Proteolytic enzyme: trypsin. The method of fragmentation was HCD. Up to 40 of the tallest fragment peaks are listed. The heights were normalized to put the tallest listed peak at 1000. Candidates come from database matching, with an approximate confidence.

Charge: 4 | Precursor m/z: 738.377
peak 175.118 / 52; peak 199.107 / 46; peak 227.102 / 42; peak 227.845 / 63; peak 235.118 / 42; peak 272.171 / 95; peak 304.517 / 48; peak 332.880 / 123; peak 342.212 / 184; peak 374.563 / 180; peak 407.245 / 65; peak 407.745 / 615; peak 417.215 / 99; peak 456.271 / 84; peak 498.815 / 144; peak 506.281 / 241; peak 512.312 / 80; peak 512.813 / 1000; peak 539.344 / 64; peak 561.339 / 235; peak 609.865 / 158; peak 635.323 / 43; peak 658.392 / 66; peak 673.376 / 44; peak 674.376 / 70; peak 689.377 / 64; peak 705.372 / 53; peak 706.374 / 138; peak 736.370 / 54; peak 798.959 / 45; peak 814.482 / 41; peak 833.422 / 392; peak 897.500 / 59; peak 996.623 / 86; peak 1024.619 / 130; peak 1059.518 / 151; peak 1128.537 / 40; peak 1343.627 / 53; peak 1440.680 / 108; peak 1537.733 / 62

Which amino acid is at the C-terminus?
The residue is arginine (R).

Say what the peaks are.
| m/z | ion |
|---|---|
| 175.118 | y1 |
| 272.171 | y2 |
| 506.281 | y4 |
| 635.323 | y5 |
| 736.370 | y6 |
| 833.422 | y7 |
| 417.215 | y7++ |
| 1059.518 | y9 |
| 814.482 | b5 |
| 407.745 | b5++ |
| 456.271 | b6++ |
| 1024.619 | b7 |
| 512.813 | b7++ |
| 561.339 | b8++ |
| 609.865 | b9++ |
| 658.392 | b10++ |
| 798.959 | b13++ |
| 1128.537 | y10-H3PO4 |
| 1343.627 | y12-H3PO4 |
| 1440.680 | y13-H3PO4 |
| 1537.733 | y14-H3PO4 |
| 897.500 | b15-H3PO4++ |
| 996.623 | a7 |
| 199.107 | internal-PT |
| 227.102 | internal-PE |
| 235.118 | internal-PH |

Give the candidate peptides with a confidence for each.
(tmtpro)-RPGAQPLPPPPPSQS(ph)PEPTEPHPR
Posterior probability: 95%
Close rivals: none